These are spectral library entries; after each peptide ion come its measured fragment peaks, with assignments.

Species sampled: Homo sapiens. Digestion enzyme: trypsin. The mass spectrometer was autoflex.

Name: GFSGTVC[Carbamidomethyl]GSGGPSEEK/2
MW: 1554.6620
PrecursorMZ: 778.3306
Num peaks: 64
305.16 145
327.17 134
349.15 279 b4
373.18 133
417.21 148
422.19 149
446.09 124
450.20 368 b5
469.18 112
503.26 188
504.71 156
513.24 124
521.27 192
531.24 104
531.26 120 b6-H2O
532.26 139
533.29 134
551.21 127
553.27 107
573.29 136
587.24 141
589.28 105 y5
590.29 157
595.32 111
611.74 139
627.17 109
632.77 107 y13²⁺
634.26 120
634.75 110
637.69 104
647.30 141
648.25 156
667.28 153 y14-H2O²⁺
676.29 321 y14²⁺
681.30 118
684.77 102
686.20 128
687.27 108
692.29 189
708.80 214
710.30 120
714.76 177
720.75 106
735.29 164
737.99 116
749.82 138 y15²⁺
761.31 181
769.33 337 p-H2O²⁺
770.36 152
790.35 201 y8
847.39 540 y9
848.35 129
848.38 331
850.37 102
853.35 118 b9
856.37 128
885.71 107
1007.40 999 y10
1009.45 142
1106.47 207 y11
1107.47 261 y11 isotope
1117.40 117
1279.59 135
1334.56 109 y14-NH3
Probability: 0.99

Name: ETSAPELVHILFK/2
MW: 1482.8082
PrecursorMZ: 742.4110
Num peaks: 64
195.07 65
213.16 62 LV internal
227.10 169 PE internal
231.10 113 b2
272.16 125
294.18 88 y2
300.12 218 b3-H2O
300.13 73
318.13 157 b3
338.13 113
343.16 60
353.14 127
361.17 158
371.15 117 b4-H2O
407.26 148 y3
423.22 177
451.21 189
472.28 64
474.26 86
530.32 64
536.30 67
545.30 122
548.33 962 y9²⁺
549.79 66
576.31 144 PELVH internal
583.84 158 y10²⁺
593.82 67
597.25 65 b6-H2O
627.36 255 y11²⁺
644.37 236
657.41 290 y5
668.88 57 y12-H2O²⁺
669.88 57
677.90 97 y12²⁺
678.39 105
680.37 58
689.39 117 PELVHI internal
690.41 93
708.37 82
711.32 74
720.39 57
727.60 108
733.40 353 p-H2O²⁺
744.38 103
744.83 60
744.88 120
745.42 447
756.47 285 y6
783.42 60
802.48 132
852.49 70
856.45 138
869.56 143 y7
873.47 435
899.72 59
949.55 84
950.55 172
997.50 72
1020.55 275
1095.66 999 y9
1097.68 66
1133.63 112
1166.69 151 y10
1256.73 64
Probability: 0.99

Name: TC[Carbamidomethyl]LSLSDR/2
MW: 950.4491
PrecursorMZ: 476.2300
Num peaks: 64
201.11 14
204.13 16
210.02 25
217.10 16
227.05 18
229.10 21
234.09 46 a2
246.13 20
252.13 11
255.11 24
262.08 49 b2
273.12 21 y2-NH3
284.16 13
296.10 11
298.14 15
341.22 13
344.15 11
357.16 15 b3-H2O
360.15 86 y3-NH3
361.15 20
361.17 12
363.19 17
369.17 14
377.17 83 y3
392.72 13
408.69 14
413.21 12
416.70 11 y7-H2O²⁺
427.21 14
444.19 18 b4-H2O
445.70 18
458.71 23
462.20 23 b4
470.28 12
473.24 17 y4-NH3
479.27 12
490.26 156 y4
491.25 24
536.31 11
542.24 16
547.28 13
559.28 54 y5-H2O
560.27 18 y5-NH3
577.29 732 y5
588.28 13
606.29 21
607.28 23
624.31 118
625.32 12
648.36 29
658.29 11
672.37 102 y6-H2O
673.35 23 y6-NH3
674.36 29
690.38 999 y6
693.37 16
693.39 15
700.37 13
737.39 20
833.37 17 y7-NH3
850.28 12
850.41 192 y7
852.39 12
876.38 11
Probability: 0.99